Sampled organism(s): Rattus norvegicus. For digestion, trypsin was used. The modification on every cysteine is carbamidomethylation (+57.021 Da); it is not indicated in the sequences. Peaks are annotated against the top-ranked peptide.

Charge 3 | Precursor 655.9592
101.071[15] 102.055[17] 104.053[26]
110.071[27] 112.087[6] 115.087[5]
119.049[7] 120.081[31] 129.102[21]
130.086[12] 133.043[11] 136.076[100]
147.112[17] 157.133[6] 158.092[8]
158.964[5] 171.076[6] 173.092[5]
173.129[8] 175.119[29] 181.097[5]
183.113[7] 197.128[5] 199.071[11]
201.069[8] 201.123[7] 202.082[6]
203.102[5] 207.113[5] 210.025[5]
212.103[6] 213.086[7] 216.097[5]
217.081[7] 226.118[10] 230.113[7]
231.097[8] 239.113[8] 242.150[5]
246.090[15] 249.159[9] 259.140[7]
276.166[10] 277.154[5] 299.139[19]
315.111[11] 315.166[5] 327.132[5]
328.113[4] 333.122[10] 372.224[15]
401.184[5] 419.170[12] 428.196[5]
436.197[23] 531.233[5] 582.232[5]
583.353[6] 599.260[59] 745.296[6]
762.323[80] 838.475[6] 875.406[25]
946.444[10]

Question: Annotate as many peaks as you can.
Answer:
175.12  y1
276.17  y2
436.20  y3
599.26  y4
762.32  y5
875.41  y6
946.44  y7
246.09  b2
333.12  b3
158.09  y1-NH3
259.14  y2-NH3
419.17  y3-NH3
582.23  y4-NH3
745.30  y5-NH3
315.11  b3-H2O
428.20  b4-H2O
173.09  TA internal
173.13  SL-CO internal
183.11  SL-H2O internal
199.07  DT-H2O internal
201.12  SL internal
202.08  NS internal
203.10  TE-CO internal
212.10  QT-H2O internal
213.09  TE-H2O internal
217.08  DT internal
230.11  QT internal
231.10  TE internal
242.15  LQ internal
249.16  IY-CO internal
277.15  IY internal
299.14  YY-CO internal
315.17  NSL internal
327.13  YY internal
101.07  immonium Q
102.06  immonium E
104.05  immonium M
112.09  immonium R-NH3
133.04  immonium C(cam)
136.08  immonium Y

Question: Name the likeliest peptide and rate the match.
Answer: MNSLQTEDTAIYYCTR
Reliability: high

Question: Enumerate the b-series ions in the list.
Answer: b2 and b3.

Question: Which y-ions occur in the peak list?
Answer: y1, y2, y3, y4, y5, y6 and y7.

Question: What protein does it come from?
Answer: Ig-like domain-containing protein (A0ABK0LP92), residues 82 to 97 (shared; other genes: 7).